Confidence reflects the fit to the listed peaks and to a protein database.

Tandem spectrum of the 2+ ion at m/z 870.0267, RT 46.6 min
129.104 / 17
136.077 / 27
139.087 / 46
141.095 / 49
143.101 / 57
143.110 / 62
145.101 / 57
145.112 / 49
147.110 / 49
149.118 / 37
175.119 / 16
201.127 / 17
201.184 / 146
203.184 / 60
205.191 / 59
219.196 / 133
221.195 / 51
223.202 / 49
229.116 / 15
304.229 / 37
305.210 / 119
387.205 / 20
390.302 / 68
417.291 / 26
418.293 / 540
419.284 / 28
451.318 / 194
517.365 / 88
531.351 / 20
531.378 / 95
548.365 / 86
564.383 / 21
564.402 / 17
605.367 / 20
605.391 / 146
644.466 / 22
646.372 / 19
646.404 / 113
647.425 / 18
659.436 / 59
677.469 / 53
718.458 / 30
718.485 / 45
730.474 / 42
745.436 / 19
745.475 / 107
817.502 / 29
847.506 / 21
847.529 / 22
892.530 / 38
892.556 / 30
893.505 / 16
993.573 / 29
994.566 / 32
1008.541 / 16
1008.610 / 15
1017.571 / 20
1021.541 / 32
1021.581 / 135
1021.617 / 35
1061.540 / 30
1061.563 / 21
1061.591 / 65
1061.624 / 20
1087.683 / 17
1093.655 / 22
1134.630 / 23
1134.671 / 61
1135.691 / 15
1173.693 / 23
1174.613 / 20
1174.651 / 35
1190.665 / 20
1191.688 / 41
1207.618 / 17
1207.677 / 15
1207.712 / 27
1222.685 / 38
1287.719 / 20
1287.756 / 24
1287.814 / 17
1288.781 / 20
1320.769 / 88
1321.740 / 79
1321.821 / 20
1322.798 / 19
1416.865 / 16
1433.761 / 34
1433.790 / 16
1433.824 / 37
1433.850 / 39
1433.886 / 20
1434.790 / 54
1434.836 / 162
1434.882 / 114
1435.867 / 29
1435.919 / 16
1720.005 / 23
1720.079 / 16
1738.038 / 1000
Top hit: (+304.21)-IVEVFEIGPK(+304.21) (prob. 99%)
PTMs: an iTRAQ 8-plex tag on the N-terminus and an iTRAQ 8-plex tag on K10
Formula: C68[13C]14H135N17[15N]2O21
Calculated mass: 1738.0490 Da
Error: -5.9 ppm
Cleavages seen: 9 of 9
Stretches of unproven order: none
Peak labels: 305.210 = cleaved tag; 390.302 = a1; 418.293 = b1; 451.318 = y1; 517.365 = b2; 531.351 = y2-NH3; 548.365 = y2; 605.391 = y3; 646.404 = b3; 718.485 = y4; 745.475 = b4; 847.529 = y5; 892.556 = b5; 1021.581 = b6; 1093.655 = y7; 1134.671 = b7; 1173.693 = b8-H2O; 1191.688 = b8; 1222.685 = y8

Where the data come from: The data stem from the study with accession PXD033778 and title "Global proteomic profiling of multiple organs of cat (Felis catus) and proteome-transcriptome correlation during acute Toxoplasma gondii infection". The biological source of the sample is Felis catus. Experimental condition: time: 7 days post-infection. Protease used: trypsin. The data come from TripleTOF 5600.